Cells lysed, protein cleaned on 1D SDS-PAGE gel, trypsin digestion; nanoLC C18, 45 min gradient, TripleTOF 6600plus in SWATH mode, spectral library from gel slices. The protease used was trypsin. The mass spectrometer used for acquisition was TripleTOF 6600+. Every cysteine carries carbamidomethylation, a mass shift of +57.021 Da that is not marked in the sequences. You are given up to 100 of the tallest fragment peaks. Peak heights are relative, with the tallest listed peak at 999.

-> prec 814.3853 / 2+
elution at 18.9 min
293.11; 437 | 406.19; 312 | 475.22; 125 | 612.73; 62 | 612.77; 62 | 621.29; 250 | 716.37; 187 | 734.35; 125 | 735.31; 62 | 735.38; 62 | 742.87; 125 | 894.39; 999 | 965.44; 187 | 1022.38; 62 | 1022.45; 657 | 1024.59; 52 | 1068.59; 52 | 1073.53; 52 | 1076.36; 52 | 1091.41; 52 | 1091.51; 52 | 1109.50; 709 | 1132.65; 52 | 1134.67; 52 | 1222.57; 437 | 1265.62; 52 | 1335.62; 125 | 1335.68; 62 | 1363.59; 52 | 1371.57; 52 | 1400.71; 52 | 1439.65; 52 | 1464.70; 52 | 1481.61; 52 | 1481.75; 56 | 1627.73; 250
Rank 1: YEIISGAPSEMSTSR
Conf.: high, 99%
Mods: none | Formula: C68H110N18O26S | Theoretical neutral mass: 1626.7559 Da | Intensity explained: 66% | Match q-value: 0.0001 | Measured neutral mass: 1626.756 Da | Stretches of unproven order: P8-R15
Annotation:
| m/z | ion |
|---|---|
| 293.11 | b2 |
| 406.19 | b3 |
| 716.37 | b7-H2O |
| 894.39 | y8 |
| 965.44 | y9 |
| 1022.45 | y10 |
| 1109.50 | y11 |
| 1222.57 | y12 |
| 1335.68 | y13 |
| 1464.70 | y14 |